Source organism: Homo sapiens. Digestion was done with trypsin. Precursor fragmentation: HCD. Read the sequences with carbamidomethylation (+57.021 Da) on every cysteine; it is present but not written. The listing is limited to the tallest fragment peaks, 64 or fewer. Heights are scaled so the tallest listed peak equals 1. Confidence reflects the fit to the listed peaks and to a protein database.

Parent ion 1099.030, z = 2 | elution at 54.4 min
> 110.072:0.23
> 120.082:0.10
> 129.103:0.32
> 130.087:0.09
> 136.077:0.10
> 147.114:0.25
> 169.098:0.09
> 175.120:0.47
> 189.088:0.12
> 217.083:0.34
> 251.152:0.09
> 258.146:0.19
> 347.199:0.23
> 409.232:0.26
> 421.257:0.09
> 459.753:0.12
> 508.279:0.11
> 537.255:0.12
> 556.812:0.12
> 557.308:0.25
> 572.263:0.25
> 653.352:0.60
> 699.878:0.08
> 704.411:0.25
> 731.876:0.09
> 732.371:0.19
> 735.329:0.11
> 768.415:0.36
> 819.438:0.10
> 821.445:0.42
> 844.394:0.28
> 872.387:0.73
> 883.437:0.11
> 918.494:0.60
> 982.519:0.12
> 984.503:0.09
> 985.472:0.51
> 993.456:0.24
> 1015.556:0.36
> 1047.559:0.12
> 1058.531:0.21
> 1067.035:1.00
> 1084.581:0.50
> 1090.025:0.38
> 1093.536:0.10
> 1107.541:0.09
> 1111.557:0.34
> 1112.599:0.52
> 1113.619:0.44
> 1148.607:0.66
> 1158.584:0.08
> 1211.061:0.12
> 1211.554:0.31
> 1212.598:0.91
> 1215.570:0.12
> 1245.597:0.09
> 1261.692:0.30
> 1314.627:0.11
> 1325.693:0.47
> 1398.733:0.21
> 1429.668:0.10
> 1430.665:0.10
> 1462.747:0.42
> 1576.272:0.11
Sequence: IVDEDYHLTEVDTM[Oxidation]VFVR - 0.99
Chemical formula: C97H149N23O33S
Monoisotopic mass: 2196.0409 Da
Explained intensity: 54%
Protein: Myosin light chain kinase 2, skeletal/cardiac muscle (MYLK2, Q9H1R3)
Observed mass: 2196.045 Da
Stretches of unproven order: I1-D5, T13-V15, F16-V17
Assigned peaks:
immonium H	110.07
immonium F	120.08
immonium Y	136.08
y1	175.12
y3	421.26
b5	572.26
y12-CH4SO^2	699.88
y6-CH4SO	704.41
y12^2	731.88
b6	735.33
y6	768.42
y7-CH4SO	819.44
a7	844.39
b7	872.39
y7	883.44
y8	982.52
b8	985.47
y9-CH4SO	1047.56
prec-CH4SO^2	1067.04
prec-H2O^2	1090.03
y9-H2O	1093.54
y9	1111.56
y10-CH4SO	1148.61
y10	1212.60
b10	1215.57
y11-CH4SO	1261.69
b11	1314.63
y11	1325.69
b12	1429.67
b12 isotope	1430.67
y12	1462.75